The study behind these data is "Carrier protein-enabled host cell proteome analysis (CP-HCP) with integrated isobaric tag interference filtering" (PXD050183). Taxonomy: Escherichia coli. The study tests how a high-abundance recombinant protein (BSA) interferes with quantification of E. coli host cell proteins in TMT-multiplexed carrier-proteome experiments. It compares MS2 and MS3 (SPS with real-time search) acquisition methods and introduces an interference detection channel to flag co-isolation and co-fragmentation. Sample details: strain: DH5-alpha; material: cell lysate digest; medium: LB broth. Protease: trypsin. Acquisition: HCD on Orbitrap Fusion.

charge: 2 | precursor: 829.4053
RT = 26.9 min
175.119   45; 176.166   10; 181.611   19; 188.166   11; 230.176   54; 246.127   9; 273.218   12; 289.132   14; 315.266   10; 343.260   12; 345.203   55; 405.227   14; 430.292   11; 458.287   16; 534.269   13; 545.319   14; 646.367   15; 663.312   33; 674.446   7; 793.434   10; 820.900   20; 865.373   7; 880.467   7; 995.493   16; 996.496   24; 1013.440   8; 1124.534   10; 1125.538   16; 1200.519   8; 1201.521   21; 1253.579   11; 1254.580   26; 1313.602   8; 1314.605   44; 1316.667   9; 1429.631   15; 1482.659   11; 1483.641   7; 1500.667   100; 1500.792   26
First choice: [TMT6plex]-DLSTFSDEEVMR 99%
Chemical formula: C67[13C]4H113N16[15N]O26S
Share of listed intensity explained: 42%
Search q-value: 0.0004
Termini: one end was not made by the enzyme
Stretches of unproven order: V10-M11
Ion assignments: [(345.203, "b1+"), (175.119, "y1+"), (663.312, "y5+"), (820.900, "precursor-NH3++"), (995.493, "b7+"), (458.287, "b2+"), (646.367, "b4+"), (289.132, "y2-NH3+"), (405.227, "y3+"), (545.319, "b3+"), (534.269, "y4+"), (1253.579, "b9+"), (430.292, "a2+"), (793.434, "b5+"), (1124.534, "b8+"), (1313.602, "y11+"), (1200.519, "y10+"), (865.373, "y7+"), (880.467, "b6+")]